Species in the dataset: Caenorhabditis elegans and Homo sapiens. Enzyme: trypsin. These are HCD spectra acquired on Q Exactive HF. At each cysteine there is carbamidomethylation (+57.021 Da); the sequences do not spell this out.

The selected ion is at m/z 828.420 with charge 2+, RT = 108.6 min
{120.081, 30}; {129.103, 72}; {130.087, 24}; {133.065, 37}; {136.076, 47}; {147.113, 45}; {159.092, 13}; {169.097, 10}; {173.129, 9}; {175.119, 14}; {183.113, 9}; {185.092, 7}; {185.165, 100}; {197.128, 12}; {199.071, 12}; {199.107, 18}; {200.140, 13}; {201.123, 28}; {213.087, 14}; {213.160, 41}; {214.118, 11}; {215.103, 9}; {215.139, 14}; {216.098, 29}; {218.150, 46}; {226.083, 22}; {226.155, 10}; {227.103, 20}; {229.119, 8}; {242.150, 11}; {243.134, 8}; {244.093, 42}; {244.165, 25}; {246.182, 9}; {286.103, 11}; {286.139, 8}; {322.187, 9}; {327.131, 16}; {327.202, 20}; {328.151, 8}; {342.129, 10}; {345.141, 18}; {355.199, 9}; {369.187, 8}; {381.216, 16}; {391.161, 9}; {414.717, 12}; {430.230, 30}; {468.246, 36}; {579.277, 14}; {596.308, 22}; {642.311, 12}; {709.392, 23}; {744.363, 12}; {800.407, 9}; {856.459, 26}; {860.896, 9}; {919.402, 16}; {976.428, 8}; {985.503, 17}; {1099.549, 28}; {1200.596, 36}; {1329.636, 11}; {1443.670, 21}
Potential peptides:
* LVNETNEFLQSYAK (confidence 99%)
PTMs: none; Monoisotopic mass: 1654.8203 Da; Explained intensity: 67%; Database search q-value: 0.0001; Organism: Caenorhabditis elegans; Neutral mass: 1654.825 Da
Identified fragments:
{120.081, 30} immonium F; {129.103, 72} y1-H2O; {130.087, 24} y1-NH3; {133.065, 37} ?; {136.076, 47} immonium Y; {147.113, 45} y1; {159.092, 13} ?; {169.097, 10} ?; {173.129, 9} ?; {175.119, 14} ?; {183.113, 9} ?; {185.092, 7} ?; {185.165, 100} a2; {197.128, 12} ?; {199.071, 12} ?; {199.107, 18} ?; {200.140, 13} y2-H2O; {201.123, 28} y2-NH3; {213.087, 14} ?; {213.160, 41} b2; {214.118, 11} internal VN; {215.103, 9} ?; {215.139, 14} ?; {216.098, 29} internal TN; {218.150, 46} y2; {226.083, 22} internal NE-H2O; {226.155, 10} ?; {227.103, 20} ?; {229.119, 8} ?; {242.150, 11} internal LQ; {243.134, 8} ?; {244.093, 42} internal NE; {244.165, 25} ?; {246.182, 9} ?; {286.103, 11} ?; {286.139, 8} ?; {322.187, 9} ?; {327.131, 16} internal NET-H2O; {327.202, 20} b3; {328.151, 8} ?; {342.129, 10} ?; {345.141, 18} internal NET; {355.199, 9} ?; {369.187, 8} ?; {381.216, 16} y3; {391.161, 9} internal NEF; {414.717, 12} ?; {430.230, 30} ?; {468.246, 36} y4; {579.277, 14} y5-NH3; {596.308, 22} y5; {642.311, 12} ?; {709.392, 23} y6; {744.363, 12} ?; {800.407, 9} ?; {856.459, 26} y7; {860.896, 9} ?; {919.402, 16} ?; {976.428, 8} ?; {985.503, 17} y8; {1099.549, 28} y9; {1200.596, 36} y10; {1329.636, 11} y11; {1443.670, 21} y12